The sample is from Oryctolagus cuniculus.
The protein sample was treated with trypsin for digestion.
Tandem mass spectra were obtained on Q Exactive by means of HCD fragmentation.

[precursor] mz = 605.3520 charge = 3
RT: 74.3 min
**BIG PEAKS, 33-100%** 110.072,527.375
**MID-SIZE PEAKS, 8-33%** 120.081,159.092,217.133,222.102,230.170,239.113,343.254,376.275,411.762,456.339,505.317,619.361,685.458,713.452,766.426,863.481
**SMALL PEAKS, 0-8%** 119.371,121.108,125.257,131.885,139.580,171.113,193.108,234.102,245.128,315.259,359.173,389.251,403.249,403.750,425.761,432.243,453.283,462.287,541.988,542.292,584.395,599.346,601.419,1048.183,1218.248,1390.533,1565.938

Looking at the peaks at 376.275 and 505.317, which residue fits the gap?
With a residue mass of 129.043, glutamate (E) matches the gap of 129.042.

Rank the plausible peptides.
(tmt)-LLAWHTPFNEK(tmt) (almost certain, 99%)

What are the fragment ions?
* 376.275 = y1
* 505.317 = y2
* 619.361 = y3
* 766.426 = y4
* 863.481 = y5
* 432.243 = y5^2+
* 343.254 = b1
* 456.339 = b2
* 527.375 = b3
* 713.452 = b4
* 425.761 = b5^2+
* 542.292 = y7-H2O^2+
* 315.259 = a1
* 685.458 = a4
* 599.346 = prec-H2O^3+
* 217.133 = internal PF-CO
* 239.113 = internal HT
* 245.128 = internal PF
* 359.173 = internal PFN
* 110.072 = imm. H
* 120.081 = imm. F
* 159.092 = imm. W
* 230.170 = tag ion

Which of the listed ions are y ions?
y1, y2, y3, y4 and y5.

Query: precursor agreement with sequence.
Theoretical m/z = 605.3504, thus error = +2.7 ppm.